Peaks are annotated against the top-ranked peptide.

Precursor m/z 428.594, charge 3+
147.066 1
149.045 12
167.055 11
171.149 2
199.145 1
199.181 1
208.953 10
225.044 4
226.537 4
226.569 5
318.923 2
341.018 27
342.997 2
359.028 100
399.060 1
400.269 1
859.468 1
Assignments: y3 +PRK = 400.269, y8 = 859.468, b2 +VV = 199.145, a2 = 171.149
Matches:
- VVILATGTEPRK: 0.90
Mods: none
Calculated monoisotopic mass: 1282.7609 Da

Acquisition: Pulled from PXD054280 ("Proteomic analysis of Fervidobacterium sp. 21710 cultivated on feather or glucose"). Cleavage enzyme: trypsin. Acquisition instrument: Orbitrap Exploris 480.